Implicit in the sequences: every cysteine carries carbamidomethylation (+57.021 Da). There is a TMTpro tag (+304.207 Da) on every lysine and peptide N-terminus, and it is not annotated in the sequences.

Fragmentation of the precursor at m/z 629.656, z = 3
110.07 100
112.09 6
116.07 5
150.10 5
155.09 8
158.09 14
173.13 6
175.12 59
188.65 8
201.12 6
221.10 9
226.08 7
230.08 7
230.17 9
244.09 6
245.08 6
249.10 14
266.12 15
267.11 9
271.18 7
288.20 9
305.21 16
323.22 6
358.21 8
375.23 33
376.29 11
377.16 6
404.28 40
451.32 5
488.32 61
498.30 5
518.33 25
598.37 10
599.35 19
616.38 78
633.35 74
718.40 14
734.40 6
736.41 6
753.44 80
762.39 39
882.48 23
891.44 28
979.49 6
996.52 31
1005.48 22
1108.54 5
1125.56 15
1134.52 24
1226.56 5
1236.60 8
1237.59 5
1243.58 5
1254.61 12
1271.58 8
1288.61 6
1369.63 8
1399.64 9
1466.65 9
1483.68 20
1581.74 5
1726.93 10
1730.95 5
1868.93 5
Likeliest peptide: VNDEENEHQLSLR [near certain, 99%]
PTMs: only the fixed ones
Share of listed intensity explained: 90%
Bonds covered: 12 of 12
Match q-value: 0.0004
Precursor neutral mass: 1885.946 Da
Peak identities:
mz,ion
175.12,y_1
288.20,y_2
375.23,y_3
488.32,y_4
616.38,y_5
753.44,y_6
882.48,y_7
996.52,y_8
1125.56,y_9
1254.61,y_10
1369.63,y_11
1483.68,y_12
404.28,b_1
518.33,b_2
633.35,b_3
762.39,b_4
891.44,b_5
1005.48,b_6
1134.52,b_7
1271.58,b_8
1399.64,b_9
158.09,y_1-17
271.18,y_2-17
358.21,y_3-17
598.37,y_5-18
599.35,y_5-17
736.41,y_6-17
979.49,y_8-17
1108.54,y_9-17
1236.60,y_10-18
1237.59,y_10-17
1466.65,y_12-17
1581.74,b_11-18
376.29,a_1
734.40,a_4
1243.58,a_8
173.13,internal LS-28
201.12,internal LS
226.08,internal EN-18
230.08,internal ND
244.09,internal EN
245.08,internal DE
249.10,internal EH-18
266.12,internal HQ
267.11,internal EH
110.07,imm. H
112.09,imm. R-17
305.21,intact tag

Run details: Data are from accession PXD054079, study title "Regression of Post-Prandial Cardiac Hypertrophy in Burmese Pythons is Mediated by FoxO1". Organism(s): Python bivittatus. Experimental condition: material: heart ventricle tissue; mixed: pooled feeding timepoints (TMT multiplex). Peptides were produced with trypsin as the protease. The instrument used was Q Exactive HF-X. Multiply charged fragments may be listed at their singly charged m/z, since the data were charge-deconvoluted.